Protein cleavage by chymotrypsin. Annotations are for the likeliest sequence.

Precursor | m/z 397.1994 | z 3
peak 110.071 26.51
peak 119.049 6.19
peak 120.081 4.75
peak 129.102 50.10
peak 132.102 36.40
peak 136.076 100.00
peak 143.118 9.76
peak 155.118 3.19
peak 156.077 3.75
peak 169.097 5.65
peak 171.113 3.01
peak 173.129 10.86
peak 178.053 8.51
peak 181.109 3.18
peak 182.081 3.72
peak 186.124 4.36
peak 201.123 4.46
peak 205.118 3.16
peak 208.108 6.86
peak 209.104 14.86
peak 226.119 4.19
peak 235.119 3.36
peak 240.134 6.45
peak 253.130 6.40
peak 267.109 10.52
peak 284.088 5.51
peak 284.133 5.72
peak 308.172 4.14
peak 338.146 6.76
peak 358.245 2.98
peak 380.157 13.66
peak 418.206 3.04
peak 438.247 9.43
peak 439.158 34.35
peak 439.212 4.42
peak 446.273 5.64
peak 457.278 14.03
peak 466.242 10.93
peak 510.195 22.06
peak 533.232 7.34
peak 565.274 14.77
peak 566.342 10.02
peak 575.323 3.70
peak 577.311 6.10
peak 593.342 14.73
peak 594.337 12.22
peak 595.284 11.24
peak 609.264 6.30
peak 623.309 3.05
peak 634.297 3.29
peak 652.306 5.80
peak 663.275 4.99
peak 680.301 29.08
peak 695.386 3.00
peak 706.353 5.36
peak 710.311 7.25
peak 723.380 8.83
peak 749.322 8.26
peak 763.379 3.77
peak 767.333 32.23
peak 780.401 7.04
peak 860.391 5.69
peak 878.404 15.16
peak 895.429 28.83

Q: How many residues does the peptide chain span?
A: Length: 11 residues.

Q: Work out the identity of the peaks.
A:
mz,ion
132.102,y1 +L
186.124,b2 +KG
457.278,b5 +TVA
594.337,b6 +H
723.380,b7 +E
780.401,b8 +G
895.429,b9 +D
169.097,b2-NH3
577.311,b6-NH3
706.353,b7-NH3
763.379,b8-NH3
878.404,b9-NH3
439.212,b9-H2O²⁺
566.342,a6
695.386,a7
308.172,internal VAH
338.146,internal AHE
439.158,internal HEGD
110.071,H immonium
136.076,Y immonium

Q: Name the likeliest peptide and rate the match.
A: KGTVAHEGDYL
Conf.: firm

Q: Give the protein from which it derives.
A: Glyceraldehyde-3-phosphate dehydrogenase 2 (gpd-2, P17329), residues 57 to 67 (shared; other genes: 1).

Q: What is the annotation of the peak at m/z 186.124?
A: m/z 186.124 corresponds to b2, i.e. the first 2 residues (KG), charge 1+.